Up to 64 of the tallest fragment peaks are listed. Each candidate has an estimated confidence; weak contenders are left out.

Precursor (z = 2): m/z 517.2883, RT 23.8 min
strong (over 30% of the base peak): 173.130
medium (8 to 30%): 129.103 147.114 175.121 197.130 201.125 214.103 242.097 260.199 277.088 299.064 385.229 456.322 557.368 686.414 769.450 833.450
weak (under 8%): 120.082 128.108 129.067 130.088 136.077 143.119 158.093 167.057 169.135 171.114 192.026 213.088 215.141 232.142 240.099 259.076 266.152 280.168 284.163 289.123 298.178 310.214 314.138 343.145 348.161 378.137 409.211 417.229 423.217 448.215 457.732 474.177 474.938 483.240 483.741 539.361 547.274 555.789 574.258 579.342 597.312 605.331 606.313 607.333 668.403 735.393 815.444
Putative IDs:
#1 SIM(+15.99)ETPVLK (99%)
Error: +9.2 ppm | Matched intensity: 68% | Species: Homo sapiens | Precursor neutral mass: 1032.562 Da | Specificity: one end was not made by the enzyme
Matched peaks:
  129.10 y1-H2O
  130.09 y1-NH3
  147.11 y1
  169.14 int. PV-CO
  173.13 a2
  197.13 int. PV
  201.13 b2
  259.08 int. M(+15.99)E-H2O
  260.20 y2
  277.09 int. M(+15.99)E
  280.17 int. TPV-H2O
  284.16 b3-CH4SO
  298.18 int. TPV
  310.21 int. PVL
  348.16 b3
  378.14 int. M(+15.99)ET
  385.23 y7-CH4SO++
  417.23 y7++
  456.32 y4
  539.36 y5-H2O
  557.37 y5
  668.40 y6-H2O
  686.41 y6
  769.45 y7-CH4SO
  815.44 y7-H2O
  833.45 y7

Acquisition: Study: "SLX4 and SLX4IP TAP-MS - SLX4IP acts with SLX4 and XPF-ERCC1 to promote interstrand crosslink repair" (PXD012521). Sample source (organism): Homo sapiens. Streptavidin then S-protein bead tandem affinity purification from HEK293T lysates; SDS-PAGE, in-gel trypsin digestion; nanoLC (Reprosil C18, 75-min gradient) on Q Exactive Plus, data-dependent MS/MS. Sample conditions: strain: HEK293T; material: cells; treatment: mitomycin C; dose: 100 ng/ml; time: 24 h; extract: tandem affinity purification (streptavidin and S-protein beads). Digestion protease: trypsin. MS2 fragmentation method: HCD.